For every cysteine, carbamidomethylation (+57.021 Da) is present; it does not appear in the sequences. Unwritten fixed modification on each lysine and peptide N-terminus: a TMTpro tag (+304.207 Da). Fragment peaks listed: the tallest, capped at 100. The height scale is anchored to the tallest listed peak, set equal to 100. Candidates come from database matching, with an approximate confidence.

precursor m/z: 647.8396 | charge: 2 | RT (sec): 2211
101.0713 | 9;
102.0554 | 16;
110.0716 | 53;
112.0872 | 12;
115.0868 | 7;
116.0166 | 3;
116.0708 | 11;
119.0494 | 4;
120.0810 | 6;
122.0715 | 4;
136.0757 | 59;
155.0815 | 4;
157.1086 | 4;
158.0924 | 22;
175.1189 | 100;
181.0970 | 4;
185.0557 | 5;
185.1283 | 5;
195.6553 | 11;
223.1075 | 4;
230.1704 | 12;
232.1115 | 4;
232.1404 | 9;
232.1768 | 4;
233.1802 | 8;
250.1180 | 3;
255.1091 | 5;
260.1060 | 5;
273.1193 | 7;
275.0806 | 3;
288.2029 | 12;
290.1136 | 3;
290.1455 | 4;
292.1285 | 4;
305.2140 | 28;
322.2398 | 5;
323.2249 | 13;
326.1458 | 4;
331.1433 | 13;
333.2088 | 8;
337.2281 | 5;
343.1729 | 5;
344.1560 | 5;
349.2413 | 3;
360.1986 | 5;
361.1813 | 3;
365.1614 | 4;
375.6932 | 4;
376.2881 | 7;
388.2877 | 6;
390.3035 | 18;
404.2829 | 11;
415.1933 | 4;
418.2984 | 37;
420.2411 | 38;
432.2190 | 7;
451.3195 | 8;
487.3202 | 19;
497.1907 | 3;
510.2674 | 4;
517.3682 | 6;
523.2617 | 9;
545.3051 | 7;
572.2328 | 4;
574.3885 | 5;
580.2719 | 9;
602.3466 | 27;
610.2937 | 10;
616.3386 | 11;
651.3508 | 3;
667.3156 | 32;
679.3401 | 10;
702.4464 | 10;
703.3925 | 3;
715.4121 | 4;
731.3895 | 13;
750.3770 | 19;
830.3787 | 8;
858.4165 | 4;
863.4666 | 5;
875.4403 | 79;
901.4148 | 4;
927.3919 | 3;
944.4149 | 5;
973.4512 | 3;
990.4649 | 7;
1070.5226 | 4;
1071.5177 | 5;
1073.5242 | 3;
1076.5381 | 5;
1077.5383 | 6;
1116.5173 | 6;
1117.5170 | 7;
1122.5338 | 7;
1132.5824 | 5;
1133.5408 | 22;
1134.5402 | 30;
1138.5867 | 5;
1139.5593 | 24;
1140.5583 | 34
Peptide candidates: {"N(deam)CVAIAADR": "almost certain"}
Mods: deamidation on N1; Elemental formula: C47[13C]7H92N14[15N]2O18S; Precursor error: -2.0 ppm; Matched intensity: 35%; Protein match: Proteasome subunit beta type-3 (PSMB3, P49720); Location: 18-26; Observed mass: 1293.665 Da
Fragment matches: 175.1189 is y1+ +R, 290.1455 is y2+ +D, 361.1813 is y3+ +A, 432.2190 is y4+ +A, 545.3051 is y5+ +I, 616.3386 is y6+ +A, 715.4121 is y7+ +V, 875.4403 is y8+ +C, 420.2411 is b1+ +N(deam), 580.2719 is b2+ +C, 679.3401 is b3+ +V, 750.3770 is b4+ +A, 863.4666 is b5+ +I, 157.1086 is y1-H2O+, 158.0924 is y1-NH3+, 273.1193 is y2-NH3+, 343.1729 is y3-H2O+, 344.1560 is y3-NH3+, 415.1933 is y4-NH3+, 858.4165 is y8-NH3+, 651.3508 is a3+, 331.1433 is internal CVA, 112.0872 is immonium R-NH3, 305.2140 is whole tag

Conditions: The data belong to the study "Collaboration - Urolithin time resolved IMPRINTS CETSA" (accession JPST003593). Sample: Homo sapiens. Recorded for this sample: strain: HEK293; material: cells; fraction: 2. The digest was prepared with trypsin. Instrument: Q Exactive; fragmentation: HCD.